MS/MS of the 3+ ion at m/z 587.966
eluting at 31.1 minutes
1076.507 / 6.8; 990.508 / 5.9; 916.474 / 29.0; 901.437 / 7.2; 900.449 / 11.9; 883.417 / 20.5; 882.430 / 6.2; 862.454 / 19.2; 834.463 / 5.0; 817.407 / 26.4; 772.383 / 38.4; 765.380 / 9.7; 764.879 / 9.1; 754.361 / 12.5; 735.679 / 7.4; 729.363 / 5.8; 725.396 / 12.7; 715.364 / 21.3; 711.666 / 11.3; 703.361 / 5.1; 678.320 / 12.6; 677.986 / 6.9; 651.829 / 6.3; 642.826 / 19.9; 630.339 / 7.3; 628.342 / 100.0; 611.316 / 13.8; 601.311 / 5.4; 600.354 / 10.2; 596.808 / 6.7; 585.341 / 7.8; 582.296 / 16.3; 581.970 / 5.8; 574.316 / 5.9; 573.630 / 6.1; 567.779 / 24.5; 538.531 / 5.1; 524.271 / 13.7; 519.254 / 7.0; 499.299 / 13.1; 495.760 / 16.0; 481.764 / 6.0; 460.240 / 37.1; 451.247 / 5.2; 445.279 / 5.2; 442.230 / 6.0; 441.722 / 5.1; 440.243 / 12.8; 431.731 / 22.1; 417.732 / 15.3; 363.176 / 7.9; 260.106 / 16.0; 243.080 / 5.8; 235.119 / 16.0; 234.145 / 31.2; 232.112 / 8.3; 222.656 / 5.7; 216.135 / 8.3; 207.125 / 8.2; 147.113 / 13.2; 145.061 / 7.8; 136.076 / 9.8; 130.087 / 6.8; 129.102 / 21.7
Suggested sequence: [+43.0058]-RVSLEPHQGPGTPESK
Certainty: confident, 99%
Mods: carbamylation on the N-terminus; Theoretical neutral mass: 1760.8806 Da; Protein match: Nuclear mitotic apparatus protein 1 (NUMA1, Q14980); Protein's organism: Homo sapiens; Precursor neutral mass: 1760.876 Da; Residues whose order the peaks leave open: R1-L4, P10-G11, P13-E14
Fragment ions: y1 at 147.113 | y2 at 234.145 | y4 at 460.240 | y7 at 715.364 | y8 at 772.383 | y9 at 900.449 | y10++ at 519.254 | y11++ at 567.779 | b4 at 499.299 | b5 at 628.342 | b6 at 725.396 | b7 at 862.454 | b7++ at 431.731 | b8 at 990.508 | b8++ at 495.760 | b9++ at 524.271 | b11++ at 601.311 | b12++ at 651.829 | b14++ at 764.879 | y1-H2O at 129.102 | y1-NH3 at 130.087 | y2-H2O at 216.135 | y4-H2O at 442.230 | y9-H2O at 882.430 | y9-NH3 at 883.417 | y9-H2O++ at 441.722 | b5-NH3 at 611.316 | b12-H2O++ at 642.826 | a7 at 834.463 | precursor-H2O+++ at 581.970 | precursor-NH3+++ at 582.296 | internal PH-CO at 207.125 | internal PH at 235.119 | internal PHQ at 363.176 | b14++ isotope at 765.380

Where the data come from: The sample was sourced from Homo sapiens. The sample: strain: U2OS; treatment: hydroxyurea; time: 24 h; extract: His10-SUMO-2 conjugate purification (denaturing). Proteins were proteolysed with trypsin. Ion dissociation was performed by HCD.